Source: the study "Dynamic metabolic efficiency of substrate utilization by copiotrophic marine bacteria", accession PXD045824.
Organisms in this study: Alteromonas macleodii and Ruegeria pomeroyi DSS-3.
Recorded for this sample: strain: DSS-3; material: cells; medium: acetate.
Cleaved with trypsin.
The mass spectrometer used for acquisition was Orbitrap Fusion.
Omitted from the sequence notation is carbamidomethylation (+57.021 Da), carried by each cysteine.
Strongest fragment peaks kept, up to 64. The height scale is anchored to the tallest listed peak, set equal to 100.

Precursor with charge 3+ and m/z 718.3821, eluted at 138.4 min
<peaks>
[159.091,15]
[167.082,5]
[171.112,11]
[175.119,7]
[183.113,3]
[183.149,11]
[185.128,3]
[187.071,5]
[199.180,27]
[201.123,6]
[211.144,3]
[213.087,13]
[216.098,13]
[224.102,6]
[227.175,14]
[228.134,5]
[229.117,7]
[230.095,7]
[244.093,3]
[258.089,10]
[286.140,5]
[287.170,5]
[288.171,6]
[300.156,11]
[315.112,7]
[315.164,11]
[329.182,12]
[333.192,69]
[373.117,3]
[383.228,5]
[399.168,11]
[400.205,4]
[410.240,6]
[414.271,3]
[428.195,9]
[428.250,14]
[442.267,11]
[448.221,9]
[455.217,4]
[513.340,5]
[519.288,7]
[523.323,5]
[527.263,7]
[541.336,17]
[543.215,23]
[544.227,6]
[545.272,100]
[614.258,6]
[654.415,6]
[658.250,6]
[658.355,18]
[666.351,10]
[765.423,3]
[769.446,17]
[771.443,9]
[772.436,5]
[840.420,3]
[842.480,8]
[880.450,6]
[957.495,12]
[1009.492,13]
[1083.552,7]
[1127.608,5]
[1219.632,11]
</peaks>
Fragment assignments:
333.192	y2
448.221	y3
545.272	y4
658.355	y5
771.443	y6
842.480	y7
957.495	y8
1127.608	y10
227.175	b2
442.267	b5
541.336	b6
654.415	b7
769.446	b8
1083.552	b11
216.098	y3-NH3²⁺
527.263	y4-H2O
523.323	b6-H2O
199.180	a2
414.271	a5
513.340	a6
171.112	AV internal
183.113	LS-H2O internal
183.149	IP-CO internal
185.128	AL internal
187.071	DA internal
201.123	LS internal
211.144	IP internal
213.087	DP internal
228.134	GAV internal
229.117	LD internal
230.095	PC-CO internal
258.089	PC internal
286.140	GLD internal
300.156	LDA internal
315.112	PCG internal
315.164	SGAV internal
329.182	LSGA internal
373.117	DPC internal
399.168	PDW internal
428.195	PCGL internal
614.258	PCGLDA internal
159.091	imm(W)
Peptide candidates:
- ILSGAVLDPCGLDALIPDWK, 99%
Modifications: only the fixed ones | Error: +0.3 ppm | Explained intensity: 77% | Backbone bonds with an ion: 14 of 19 | Source protein: Electron transfer flavoprotein-ubiquinone oxidoreductase (SPO0316, Q5LXA0) | Peptide ends: one end was not made by the enzyme | Residues the ladder does not order: S3-A5, P9-C10, W19-K20